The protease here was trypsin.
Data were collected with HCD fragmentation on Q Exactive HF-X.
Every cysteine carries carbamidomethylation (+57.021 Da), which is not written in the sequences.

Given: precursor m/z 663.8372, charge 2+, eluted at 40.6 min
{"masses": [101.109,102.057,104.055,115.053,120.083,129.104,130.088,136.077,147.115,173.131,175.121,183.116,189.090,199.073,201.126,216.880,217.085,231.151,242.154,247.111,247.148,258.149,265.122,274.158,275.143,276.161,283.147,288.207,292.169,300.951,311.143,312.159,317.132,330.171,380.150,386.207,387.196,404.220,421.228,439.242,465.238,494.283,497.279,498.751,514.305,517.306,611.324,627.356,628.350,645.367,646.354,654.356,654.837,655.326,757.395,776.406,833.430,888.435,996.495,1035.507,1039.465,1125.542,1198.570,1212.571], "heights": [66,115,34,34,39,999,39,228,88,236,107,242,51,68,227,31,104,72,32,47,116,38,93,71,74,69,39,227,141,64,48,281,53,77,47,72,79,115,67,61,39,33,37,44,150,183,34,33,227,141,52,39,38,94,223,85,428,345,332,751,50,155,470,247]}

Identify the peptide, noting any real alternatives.
KYFMENPELR, very strong

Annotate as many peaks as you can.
{"y1 +R": 175.121, "y2 +L": 288.207, "y4 +PE": 514.305, "y5 +N": 628.350, "y6 +E": 757.395, "y7 +M": 888.435, "y8 +F": 1035.507, "y9 +Y": 1198.570, "b2 +KY": 292.169, "b3 +F": 439.242, "b8": 1039.465, "y4-NH3": 497.279, "y5-NH3": 611.324, "b2-H2O": 274.158, "b2-NH3": 275.143, "b3-H2O": 421.228, "a1": 101.109, "prec-H2O(2+)": 654.837, "prec-NH3(2+)": 655.326, "Imm-E": 102.057, "Imm-M": 104.055, "Imm-F": 120.083, "Imm-Y": 136.077}
Looks chimeric with: ISEYGMQLQEK [z=2] - y1 147.115, b2 201.126, y2 276.161, b3 330.171, y3 404.220, y4 517.306, y5 645.367, y6 776.406, y7 833.430, y8 996.495, y9 1125.542, y10 1212.571